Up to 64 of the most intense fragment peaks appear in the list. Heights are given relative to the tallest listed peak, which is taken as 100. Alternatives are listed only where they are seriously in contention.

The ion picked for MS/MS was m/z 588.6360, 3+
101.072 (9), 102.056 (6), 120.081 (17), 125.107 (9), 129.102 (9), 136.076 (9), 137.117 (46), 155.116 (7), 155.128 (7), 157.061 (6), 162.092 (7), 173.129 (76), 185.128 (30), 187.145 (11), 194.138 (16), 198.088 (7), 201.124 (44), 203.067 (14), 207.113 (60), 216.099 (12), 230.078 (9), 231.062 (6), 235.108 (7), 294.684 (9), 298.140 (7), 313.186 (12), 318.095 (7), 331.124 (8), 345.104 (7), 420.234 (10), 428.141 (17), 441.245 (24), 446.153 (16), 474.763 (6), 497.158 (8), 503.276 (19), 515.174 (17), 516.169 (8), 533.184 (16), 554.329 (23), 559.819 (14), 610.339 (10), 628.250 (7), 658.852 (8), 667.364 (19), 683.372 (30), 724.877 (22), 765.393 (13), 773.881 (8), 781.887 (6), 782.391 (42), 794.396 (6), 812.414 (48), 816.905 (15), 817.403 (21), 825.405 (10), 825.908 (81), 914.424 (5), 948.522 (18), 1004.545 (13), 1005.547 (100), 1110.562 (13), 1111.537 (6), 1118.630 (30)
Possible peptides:
1. LSDDNTIGK[Label:13C(6)15N(2)]EEIQQR[Label:13C(6)15N(4)]: 99%
Modified residues: a heavy SILAC label on K9 and a heavy SILAC label on R15
Elemental formula: C59[13C]12H120N16[15N]6O29
Calculated monoisotopic mass: 1762.8816 Da
Explained intensity: 70%
Bonds covered: 14 of 14
From protein: Spectrin alpha chain, non-erythrocytic 1 (SPTAN1, Q13813)
Precursor neutral mass: 1762.886 Da
Residues whose order the peaks leave open: none
Explained peaks:
101.072 9 Q immonium
102.056 6 E immonium
120.081 17 ?
125.107 9 ?
129.102 9 ?
136.076 9 ?
137.117 46 ?
155.116 7 ?
155.128 7 ?
157.061 6 ?
162.092 7 ?
173.129 76 a2
185.128 30 y1
187.145 11 ?
194.138 16 int(GK[Label:13C(6)15N(2)])
198.088 7 int(NT-H2O)
201.124 44 b2
203.067 14 int(SD)
207.113 60 ?
216.099 12 int(NT)
230.078 9 int(DN)
231.062 6 int(DD)
235.108 7 ?
294.684 9 ?
298.140 7 b3-H2O
313.186 12 y2
318.095 7 int(SDD)
331.124 8 int(DNT)
345.104 7 int(DDN)
420.234 10 ?
428.141 17 ?
441.245 24 y3
446.153 16 int(DDNT)
474.763 6 y7 2+
497.158 8 ?
503.276 19 y8 2+
515.174 17 ?
516.169 8 ?
533.184 16 ?
554.329 23 y4
559.819 14 y9 2+
610.339 10 y10 2+
628.250 7 ?
658.852 8 y11-NH3 2+
667.364 19 y11 2+
683.372 30 y5
724.877 22 y12 2+
765.393 13 ?
773.881 8 y13-NH3 2+
781.887 6 ?
782.391 42 y13 2+
794.396 6 y6-H2O
812.414 48 y6
816.905 15 y14-H2O 2+
817.403 21 y14-H2O 2+ M+1
825.405 10 ?
825.908 81 y14 2+
914.424 5 ?
948.522 18 y7
1004.545 13 ?
1005.547 100 y8
1110.562 13 ?
1111.537 6 ?
1118.630 30 y9

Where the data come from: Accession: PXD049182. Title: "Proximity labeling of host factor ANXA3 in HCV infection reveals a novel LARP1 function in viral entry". The sample was digested using trypsin. Note that the data were acquired on Q Exactive with HCD fragmentation.